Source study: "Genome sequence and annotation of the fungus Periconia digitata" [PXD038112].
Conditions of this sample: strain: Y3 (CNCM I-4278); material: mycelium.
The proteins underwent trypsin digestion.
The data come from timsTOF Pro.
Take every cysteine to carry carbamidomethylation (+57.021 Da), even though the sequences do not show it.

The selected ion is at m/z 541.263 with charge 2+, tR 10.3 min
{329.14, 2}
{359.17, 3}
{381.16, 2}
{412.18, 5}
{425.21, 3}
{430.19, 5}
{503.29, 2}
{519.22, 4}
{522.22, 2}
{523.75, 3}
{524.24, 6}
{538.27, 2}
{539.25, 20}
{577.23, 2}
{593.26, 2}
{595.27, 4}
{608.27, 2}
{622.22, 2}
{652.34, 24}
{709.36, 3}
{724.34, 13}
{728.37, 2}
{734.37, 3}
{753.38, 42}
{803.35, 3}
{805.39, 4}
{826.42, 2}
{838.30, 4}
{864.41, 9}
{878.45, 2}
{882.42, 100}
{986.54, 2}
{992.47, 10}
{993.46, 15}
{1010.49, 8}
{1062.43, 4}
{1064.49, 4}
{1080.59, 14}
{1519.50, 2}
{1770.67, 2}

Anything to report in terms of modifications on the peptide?
None.

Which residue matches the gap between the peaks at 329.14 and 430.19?
Delta = 101.05; match: threonine (T) (residue mass 101.05).

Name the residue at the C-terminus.
Arginine (R).

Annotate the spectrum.
425.21: y3 +SYR, 539.25: y4 +N, 652.34: y5 +I, 753.38: y6 +T, 882.42: y7 +E, 1010.49: y8 +Q, 329.14: b3 +AQE, 430.19: b4 +T, 522.22: y4-NH3, 864.41: y7-H2O, 992.47: y8-H2O, 993.46: y8-NH3, 412.18: b4-H2O

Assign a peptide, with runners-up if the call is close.
- AQETINSYR | confident

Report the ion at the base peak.
For m/z 882.42, the assignment is y7: the last 7 residues (ETINSYR), charge 1+.

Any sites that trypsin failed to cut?
Missed cleavages: none.

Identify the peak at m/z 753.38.
The annotation at m/z 753.38 is y6, which stands for the last 6 residues (TINSYR), charge 1+.